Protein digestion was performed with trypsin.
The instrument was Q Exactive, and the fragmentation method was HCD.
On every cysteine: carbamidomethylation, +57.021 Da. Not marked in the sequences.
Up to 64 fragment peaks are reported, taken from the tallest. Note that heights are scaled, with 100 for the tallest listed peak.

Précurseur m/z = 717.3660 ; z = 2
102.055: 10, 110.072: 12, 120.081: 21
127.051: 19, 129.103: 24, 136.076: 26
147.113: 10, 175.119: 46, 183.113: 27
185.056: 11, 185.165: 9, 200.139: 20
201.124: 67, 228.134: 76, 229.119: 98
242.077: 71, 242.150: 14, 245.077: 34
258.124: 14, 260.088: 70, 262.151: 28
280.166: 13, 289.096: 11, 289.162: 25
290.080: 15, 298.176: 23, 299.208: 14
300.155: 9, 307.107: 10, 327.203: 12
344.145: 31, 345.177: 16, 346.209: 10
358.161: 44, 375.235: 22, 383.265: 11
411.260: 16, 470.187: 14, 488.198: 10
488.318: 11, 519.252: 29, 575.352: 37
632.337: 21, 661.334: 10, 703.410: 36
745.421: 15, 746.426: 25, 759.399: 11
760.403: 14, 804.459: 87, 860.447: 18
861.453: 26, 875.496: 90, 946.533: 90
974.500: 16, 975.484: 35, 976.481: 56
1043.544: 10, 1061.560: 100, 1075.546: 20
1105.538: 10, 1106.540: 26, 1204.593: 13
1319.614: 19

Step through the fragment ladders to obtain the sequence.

The precursor is at m/z 717.3660, its charge is 2+, and its neutral mass is 1432.717 Da.

y series, reading in from the C-terminus, initial value water plus a proton (19.018):
y1 175.119: +156.101 = R
y2 262.151: +87.032 = S
y3 375.235: +113.084 = L/I
y4 488.318: +113.083 = L/I
y5 575.352: +87.034 = S
y6 703.410: +128.058 = Q
y7 804.459: +101.049 = T
y8 875.496: +71.037 = A
y9 946.533: +71.037 = A
y10 1061.560: +115.027 = D
Gap between the last y ion and the whole peptide (MH+): 372.16 = maybe W + W

Take a proton (1.007) as the start and read the b series from the N-terminus:
b(n) 260.088: +259.081 = a mass that would fit C(+57.02) + V, or M + Q
b(n) 488.198: +228.110 = a mass that would fit D + L/I, or E + V, or M + P

From b 260.088, y 1061.560 and the neutral mass: 113.08 = L/I

So far the sequence reads <gap 259.081>LDAATQSLLSR, with masses in place of the unread parts. L stands for leucine or isoleucine, which have the same mass.

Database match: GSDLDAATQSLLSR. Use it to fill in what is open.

259.081 = GSD (calculated 259.080)
Total: 1432.716 Da calculated, 1432.717 Da from the precursor.

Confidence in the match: 0.99
Fragment ions: 175.12: y1 +R; 262.15: y2 +S; 375.24: y3 +L; 488.32: y4 +L; 575.35: y5 +S; 703.41: y6 +Q; 804.46: y7 +T; 875.50: y8 +A; 946.53: y9 +A; 1061.56: y10 +D; 260.09: b3 +GSD; 488.20: b5 +LD; 1043.54: y10-H2O; 127.05: b2-H2O; 242.08: b3-H2O; 470.19: b5-H2O; 183.11: int(SL-H2O); 201.12: int(SL); 229.12: int(DL); 300.16: int(LDA); 344.15: int(DLD)